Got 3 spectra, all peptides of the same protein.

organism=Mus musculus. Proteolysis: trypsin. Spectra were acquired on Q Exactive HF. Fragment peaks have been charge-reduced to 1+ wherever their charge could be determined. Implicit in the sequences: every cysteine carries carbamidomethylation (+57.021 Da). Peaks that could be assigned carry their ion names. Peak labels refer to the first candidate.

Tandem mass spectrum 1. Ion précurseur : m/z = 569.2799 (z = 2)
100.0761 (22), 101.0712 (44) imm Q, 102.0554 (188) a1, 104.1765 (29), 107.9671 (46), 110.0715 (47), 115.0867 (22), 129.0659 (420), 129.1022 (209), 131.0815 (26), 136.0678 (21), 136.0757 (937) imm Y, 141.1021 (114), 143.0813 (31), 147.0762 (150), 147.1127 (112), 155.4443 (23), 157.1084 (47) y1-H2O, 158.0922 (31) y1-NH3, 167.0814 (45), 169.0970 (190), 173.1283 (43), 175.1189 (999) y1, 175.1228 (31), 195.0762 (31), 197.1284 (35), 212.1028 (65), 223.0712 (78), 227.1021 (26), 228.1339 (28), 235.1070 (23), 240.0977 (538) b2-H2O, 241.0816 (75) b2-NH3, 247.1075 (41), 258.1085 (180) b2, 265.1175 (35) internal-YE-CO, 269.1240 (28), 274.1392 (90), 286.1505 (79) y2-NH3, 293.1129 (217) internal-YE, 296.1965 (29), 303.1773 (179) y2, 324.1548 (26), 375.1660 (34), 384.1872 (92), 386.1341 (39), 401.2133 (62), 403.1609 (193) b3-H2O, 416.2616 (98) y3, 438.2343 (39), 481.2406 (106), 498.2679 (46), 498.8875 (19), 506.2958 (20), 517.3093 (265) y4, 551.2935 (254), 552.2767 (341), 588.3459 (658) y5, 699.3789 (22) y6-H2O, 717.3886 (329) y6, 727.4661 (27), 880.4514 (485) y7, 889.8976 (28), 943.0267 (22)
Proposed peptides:
1) EQYEATIQR: confident

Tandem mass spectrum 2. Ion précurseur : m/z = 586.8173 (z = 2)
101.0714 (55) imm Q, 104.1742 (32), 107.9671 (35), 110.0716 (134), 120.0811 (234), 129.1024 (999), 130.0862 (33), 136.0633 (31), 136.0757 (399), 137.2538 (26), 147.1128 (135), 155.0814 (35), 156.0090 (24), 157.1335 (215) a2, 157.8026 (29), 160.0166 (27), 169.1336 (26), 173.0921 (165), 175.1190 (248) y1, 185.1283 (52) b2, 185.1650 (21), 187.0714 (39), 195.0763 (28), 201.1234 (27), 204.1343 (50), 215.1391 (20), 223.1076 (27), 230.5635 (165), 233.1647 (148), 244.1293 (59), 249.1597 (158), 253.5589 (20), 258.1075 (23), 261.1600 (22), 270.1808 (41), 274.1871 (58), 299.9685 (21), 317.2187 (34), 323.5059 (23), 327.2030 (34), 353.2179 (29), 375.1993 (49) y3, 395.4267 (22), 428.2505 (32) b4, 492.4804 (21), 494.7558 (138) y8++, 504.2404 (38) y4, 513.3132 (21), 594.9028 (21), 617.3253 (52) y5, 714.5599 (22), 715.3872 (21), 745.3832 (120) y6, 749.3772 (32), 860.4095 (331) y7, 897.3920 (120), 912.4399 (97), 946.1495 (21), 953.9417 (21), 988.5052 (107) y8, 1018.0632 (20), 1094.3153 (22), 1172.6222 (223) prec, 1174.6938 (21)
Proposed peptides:
1) ALKDQLEAER: confident

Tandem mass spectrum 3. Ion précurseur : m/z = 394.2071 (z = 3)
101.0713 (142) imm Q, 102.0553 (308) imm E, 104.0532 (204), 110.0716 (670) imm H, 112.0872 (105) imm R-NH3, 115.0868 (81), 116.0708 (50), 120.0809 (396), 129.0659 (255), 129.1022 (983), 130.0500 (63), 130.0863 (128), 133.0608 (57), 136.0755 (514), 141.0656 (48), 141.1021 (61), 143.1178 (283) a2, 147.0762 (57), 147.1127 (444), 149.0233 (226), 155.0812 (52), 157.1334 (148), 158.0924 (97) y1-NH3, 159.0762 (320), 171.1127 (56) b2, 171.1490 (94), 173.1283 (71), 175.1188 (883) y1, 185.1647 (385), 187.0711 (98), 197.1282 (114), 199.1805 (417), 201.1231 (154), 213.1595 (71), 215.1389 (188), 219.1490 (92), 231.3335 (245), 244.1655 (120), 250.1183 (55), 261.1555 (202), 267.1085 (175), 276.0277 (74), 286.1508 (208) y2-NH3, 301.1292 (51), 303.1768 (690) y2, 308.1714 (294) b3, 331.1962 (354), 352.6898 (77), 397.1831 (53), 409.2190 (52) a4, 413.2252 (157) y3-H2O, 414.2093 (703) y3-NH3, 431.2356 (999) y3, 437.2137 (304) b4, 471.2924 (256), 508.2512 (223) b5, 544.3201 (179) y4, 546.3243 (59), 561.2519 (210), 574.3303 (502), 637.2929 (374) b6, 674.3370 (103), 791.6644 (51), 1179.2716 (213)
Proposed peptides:
1) GLHEAELQQR: confident

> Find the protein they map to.
Centrosomal protein of 131 kDa (Cep131, Q62036).

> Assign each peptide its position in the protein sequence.
EQYEATIQR (598-606), GLHEAELQQR (708-717), ALKDQLEAER (834-843).

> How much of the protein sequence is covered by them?
The coverage comes to 29 of 1060 residues, or 3%.